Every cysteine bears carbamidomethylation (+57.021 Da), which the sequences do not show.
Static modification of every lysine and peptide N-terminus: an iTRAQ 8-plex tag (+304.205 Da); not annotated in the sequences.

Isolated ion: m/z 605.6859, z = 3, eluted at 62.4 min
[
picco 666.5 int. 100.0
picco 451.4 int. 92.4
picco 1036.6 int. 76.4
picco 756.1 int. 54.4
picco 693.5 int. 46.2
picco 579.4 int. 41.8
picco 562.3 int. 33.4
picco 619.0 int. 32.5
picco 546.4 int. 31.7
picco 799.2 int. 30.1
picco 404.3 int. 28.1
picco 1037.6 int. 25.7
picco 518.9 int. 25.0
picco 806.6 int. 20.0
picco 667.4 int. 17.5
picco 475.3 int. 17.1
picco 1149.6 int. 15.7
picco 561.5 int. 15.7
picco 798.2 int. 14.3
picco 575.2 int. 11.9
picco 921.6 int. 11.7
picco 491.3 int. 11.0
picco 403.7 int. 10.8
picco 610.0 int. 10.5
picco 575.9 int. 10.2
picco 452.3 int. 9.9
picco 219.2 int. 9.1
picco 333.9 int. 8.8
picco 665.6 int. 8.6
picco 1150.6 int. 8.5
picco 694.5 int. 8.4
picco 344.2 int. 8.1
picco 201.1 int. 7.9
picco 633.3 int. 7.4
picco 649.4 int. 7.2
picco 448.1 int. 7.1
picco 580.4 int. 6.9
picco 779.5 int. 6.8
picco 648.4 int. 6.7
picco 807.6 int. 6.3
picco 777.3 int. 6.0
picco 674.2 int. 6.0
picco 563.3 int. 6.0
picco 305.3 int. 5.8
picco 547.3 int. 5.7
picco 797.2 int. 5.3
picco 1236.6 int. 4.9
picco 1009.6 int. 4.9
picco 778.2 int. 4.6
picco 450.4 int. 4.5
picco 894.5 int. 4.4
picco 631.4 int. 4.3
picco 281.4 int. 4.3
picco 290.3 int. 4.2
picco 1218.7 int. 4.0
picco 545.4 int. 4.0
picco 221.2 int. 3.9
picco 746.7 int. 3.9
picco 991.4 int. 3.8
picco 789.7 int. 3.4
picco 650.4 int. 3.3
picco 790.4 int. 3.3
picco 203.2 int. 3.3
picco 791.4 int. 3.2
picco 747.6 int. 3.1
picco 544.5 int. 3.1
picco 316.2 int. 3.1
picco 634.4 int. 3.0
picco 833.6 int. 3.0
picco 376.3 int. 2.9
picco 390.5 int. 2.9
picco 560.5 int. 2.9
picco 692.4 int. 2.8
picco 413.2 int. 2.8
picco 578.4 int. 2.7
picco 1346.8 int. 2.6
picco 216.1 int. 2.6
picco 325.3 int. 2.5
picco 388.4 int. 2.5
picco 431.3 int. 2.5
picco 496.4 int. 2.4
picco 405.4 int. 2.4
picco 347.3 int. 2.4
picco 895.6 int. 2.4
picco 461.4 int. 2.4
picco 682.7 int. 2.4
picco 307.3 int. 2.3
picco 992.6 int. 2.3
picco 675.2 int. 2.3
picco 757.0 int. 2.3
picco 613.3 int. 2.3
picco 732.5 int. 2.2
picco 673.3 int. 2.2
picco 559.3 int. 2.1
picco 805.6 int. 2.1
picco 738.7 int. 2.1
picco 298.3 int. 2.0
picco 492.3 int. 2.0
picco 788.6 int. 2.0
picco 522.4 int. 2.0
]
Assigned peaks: y1 = 451.4, y2 = 579.4, y3 = 666.5, y3^2 = 333.9, y4 = 779.5, y5 = 894.5, y6 = 1009.6, b1 = 404.3, b2 = 475.3, b3 = 546.4, b4 = 693.5, b5 = 806.6, b5^2 = 403.7, b6 = 921.6, b7 = 1036.6, b7^2 = 518.9, b8 = 1149.6, b8^2 = 575.2, b9 = 1236.6, b9^2 = 619.0, y2-18 = 561.5, y3-18 = 648.4, y3-17 = 649.4, b5-18 = 788.6, b9-18 = 1218.7, b9-18^2 = 610.0, b10-18 = 1346.8, a1 = 376.3, b1 iso1 = 405.4, y1 iso1 = 452.3, b3 iso1 = 547.3, y2 iso1 = 580.4, y3-17 iso1 = 650.4, y3 iso1 = 667.4, b4 iso1 = 694.5, b5 iso1 = 807.6, y5 iso1 = 895.6, b7 iso1 = 1037.6, b8 iso1 = 1150.6
Match: VAAFLDDLSQK 0.99
Modified residues: only the fixed ones
Molecular formula: C68[13C]14H135N19[15N]2O24
Calculated monoisotopic mass: 1814.0399 Da
Intensity explained: 67%
Bond coverage: 10 of 10
Precursor neutral mass: 1814.036 Da

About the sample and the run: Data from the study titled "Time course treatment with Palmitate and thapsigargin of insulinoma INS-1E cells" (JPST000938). Material from Rattus rattus was analysed. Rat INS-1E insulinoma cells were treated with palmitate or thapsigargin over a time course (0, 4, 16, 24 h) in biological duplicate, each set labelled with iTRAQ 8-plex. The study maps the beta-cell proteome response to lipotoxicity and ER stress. Enzymatic digestion was performed using trypsin. The mass spectrometer used was LTQ Orbitrap Velos, with CID as the fragmentation method. Fragment masses are of low resolution, good to about 0.5 m/z.